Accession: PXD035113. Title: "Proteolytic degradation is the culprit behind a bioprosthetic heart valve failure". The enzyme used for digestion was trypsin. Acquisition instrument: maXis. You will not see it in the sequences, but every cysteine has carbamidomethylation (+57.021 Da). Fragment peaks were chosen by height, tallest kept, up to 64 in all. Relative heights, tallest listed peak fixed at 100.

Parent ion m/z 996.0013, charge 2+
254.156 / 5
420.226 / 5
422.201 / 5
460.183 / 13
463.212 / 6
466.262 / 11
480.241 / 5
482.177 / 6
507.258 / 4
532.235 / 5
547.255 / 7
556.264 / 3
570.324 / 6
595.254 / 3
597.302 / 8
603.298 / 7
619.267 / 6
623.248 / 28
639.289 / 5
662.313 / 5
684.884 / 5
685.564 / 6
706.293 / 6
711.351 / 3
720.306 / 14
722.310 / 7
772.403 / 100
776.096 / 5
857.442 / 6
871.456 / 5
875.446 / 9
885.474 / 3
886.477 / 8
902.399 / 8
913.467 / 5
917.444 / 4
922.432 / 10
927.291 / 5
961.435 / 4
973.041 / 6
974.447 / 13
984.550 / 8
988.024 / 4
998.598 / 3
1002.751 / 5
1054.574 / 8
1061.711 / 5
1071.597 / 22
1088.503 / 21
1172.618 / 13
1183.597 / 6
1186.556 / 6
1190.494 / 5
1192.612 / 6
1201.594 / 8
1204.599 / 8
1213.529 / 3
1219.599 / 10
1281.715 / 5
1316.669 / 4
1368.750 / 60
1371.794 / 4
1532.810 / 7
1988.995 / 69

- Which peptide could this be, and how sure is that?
  - ACLDYPVTSVLPPASLCK (confident)

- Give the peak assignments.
  420.226	y3
460.183	b4
466.262	PPASL internal
507.258	y4
595.254	a5
623.248	b5
684.884	y13^2+
720.306	b6
772.403	y7
871.456	y16-H2O^2+
885.474	y8
902.399	b8-H2O
984.550	y9
1054.574	y10-NH3
1071.597	y10
1088.503	b10-H2O
1172.618	y11
1201.594	b11-H2O
1219.599	b11
1316.669	b12
1368.750	y13

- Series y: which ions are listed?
  y3, y4, y7, y8, y9, y10, y11 and y13.

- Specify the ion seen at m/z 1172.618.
  The annotation at m/z 1172.618 is y11, which stands for the last 11 residues (TSVLPPASLCK), charge 1+.